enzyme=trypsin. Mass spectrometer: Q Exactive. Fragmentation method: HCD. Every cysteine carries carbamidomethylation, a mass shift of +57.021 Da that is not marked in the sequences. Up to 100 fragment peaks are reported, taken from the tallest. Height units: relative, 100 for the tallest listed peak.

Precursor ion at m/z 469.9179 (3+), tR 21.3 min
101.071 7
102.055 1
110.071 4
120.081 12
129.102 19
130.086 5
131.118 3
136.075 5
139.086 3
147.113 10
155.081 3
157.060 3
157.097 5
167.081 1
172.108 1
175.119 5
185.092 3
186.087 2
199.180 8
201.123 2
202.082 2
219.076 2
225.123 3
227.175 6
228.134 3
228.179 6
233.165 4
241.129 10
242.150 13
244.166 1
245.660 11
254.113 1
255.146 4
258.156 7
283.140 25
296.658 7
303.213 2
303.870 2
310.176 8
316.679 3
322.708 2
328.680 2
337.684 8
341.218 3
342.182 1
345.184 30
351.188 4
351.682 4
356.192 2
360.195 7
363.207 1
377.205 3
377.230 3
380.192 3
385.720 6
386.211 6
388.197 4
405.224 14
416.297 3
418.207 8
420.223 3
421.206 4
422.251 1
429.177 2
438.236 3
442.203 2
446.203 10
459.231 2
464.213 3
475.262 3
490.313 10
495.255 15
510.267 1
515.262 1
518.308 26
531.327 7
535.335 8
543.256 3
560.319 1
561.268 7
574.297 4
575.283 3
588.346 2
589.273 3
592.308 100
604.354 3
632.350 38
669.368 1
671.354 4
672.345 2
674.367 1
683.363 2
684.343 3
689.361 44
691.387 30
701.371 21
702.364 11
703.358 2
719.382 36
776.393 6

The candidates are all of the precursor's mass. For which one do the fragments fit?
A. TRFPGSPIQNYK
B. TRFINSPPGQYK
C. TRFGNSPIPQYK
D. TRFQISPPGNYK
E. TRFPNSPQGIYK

B: TRFINSPPGQYK. Count the b and y ions that match: 4 for A, 16 for B, 5 for C, 5 for D and 5 for E.

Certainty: 99%
Peaks accounted for:
101.071 → imm Q
120.081 → imm F
129.102 → y1-H2O
130.086 → y1-NH3
136.075 → imm Y
147.113 → y1
155.081 → int PG
157.097 → int SP-CO
167.081 → int SP-H2O
185.092 → int SP
186.087 → int GQ
202.082 → int NS
228.134 → int IN
241.129 → b2-NH3
258.156 → b2
283.140 → int PGQ
296.658 → y5++
310.176 → y2
316.679 → b5++
345.184 → y6++
351.188 → b6-H2O++
351.682 → b6-NH3++
360.195 → b6++
377.230 → a3
380.192 → int PPGQ
388.197 → b3-NH3
405.224 → b3
420.223 → y3-H2O
421.206 → y3-NH3
438.236 → y3
446.203 → int PGQY
490.313 → a4
495.255 → y4
518.308 → b4
543.256 → int PPGQY
575.283 → y5-NH3
592.308 → y5
604.354 → a5
632.350 → b5
689.361 → y6
691.387 → a6
701.371 → b6-H2O
719.382 → b6
776.393 → y7